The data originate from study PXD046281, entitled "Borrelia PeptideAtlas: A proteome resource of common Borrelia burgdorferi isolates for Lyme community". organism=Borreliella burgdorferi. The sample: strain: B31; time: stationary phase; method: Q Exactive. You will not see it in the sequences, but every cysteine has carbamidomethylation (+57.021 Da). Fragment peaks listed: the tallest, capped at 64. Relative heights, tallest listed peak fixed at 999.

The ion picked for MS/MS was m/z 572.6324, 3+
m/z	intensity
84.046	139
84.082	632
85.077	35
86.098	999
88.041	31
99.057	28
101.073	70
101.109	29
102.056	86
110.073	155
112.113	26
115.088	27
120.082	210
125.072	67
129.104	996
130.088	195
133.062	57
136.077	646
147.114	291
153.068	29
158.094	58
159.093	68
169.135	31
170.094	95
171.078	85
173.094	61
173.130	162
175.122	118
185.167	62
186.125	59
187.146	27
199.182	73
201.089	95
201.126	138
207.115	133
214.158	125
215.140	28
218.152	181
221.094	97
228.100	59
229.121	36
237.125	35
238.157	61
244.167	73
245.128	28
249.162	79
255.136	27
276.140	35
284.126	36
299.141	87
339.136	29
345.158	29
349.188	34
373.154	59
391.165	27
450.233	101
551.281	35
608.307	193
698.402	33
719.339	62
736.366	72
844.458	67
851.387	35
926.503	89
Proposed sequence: M(ox)KYILSIDQGTTSSR
Chance of being right: 0.99
Calculated mass: 1714.8560 Da
Matched intensity: 42%
Backbone bonds with an ion: 8 of 14
Peak assignments:
84.046,immonium Q-NH3
84.082,immonium K-NH3
86.098,immonium L/I
88.041,immonium D
101.073,immonium Q
101.109,immonium K
136.077,immonium Y
158.094,y1-NH3
175.122,y1
245.128,y2-NH3
276.140,b2
349.188,y3
450.233,y4
551.281,y5
608.307,y6
719.339,y7-NH3
736.366,y7
851.387,y8